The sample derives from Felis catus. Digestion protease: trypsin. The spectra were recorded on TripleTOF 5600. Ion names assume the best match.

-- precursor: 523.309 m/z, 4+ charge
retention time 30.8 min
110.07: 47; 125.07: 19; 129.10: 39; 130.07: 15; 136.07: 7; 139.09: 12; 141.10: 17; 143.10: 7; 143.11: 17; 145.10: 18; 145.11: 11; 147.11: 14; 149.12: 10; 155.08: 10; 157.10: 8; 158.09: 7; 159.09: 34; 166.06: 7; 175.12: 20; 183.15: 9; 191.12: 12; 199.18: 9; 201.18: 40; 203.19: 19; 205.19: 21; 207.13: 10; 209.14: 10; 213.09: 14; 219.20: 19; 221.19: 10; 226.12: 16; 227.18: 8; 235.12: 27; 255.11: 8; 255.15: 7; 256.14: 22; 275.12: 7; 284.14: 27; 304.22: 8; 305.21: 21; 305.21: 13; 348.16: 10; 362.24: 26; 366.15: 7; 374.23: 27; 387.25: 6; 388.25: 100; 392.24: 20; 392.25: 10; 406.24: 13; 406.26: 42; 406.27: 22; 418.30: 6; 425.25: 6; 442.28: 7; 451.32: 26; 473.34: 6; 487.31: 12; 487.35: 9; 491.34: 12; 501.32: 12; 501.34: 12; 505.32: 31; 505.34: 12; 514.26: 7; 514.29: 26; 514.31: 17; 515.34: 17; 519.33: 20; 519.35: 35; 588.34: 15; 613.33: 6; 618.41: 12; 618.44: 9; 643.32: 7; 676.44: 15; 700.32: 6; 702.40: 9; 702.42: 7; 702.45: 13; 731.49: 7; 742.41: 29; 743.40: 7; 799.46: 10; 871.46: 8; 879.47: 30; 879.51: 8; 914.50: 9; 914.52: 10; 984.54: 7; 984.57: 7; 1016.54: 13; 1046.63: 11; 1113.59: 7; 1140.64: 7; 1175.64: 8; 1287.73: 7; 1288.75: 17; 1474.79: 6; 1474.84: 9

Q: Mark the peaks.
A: 451.32 [y1 +K(itraq8)], 676.44 [y3 +PQ], 388.25 [y4^2 +V], 1046.63 [y6 +DR], 588.34 [y7^2 +E], 1288.75 [y8 +L], 1474.84 [y9 +W], 406.26 [b1 +(itraq8)-T], 519.35 [b2 +I], 501.34 [b2-H2O], 514.26 [int(LEDR)], 159.09 [W immonium], 305.21 [tag ion]

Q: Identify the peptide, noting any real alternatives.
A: {"(itraq8)-TIPWLEDRVPQK(itraq8)": 0.99}

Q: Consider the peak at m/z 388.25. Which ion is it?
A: The peak at m/z 388.25 is the ion y4^2, which here means the last 4 residues (VPQK), charge 2+.

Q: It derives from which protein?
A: Actinin alpha 4 (ACTN4, A0ABI8AA22), residues 425 to 436.

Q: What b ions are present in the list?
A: b1 and b2.

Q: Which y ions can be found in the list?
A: y1, y3, y4, y6, y7, y8 and y9.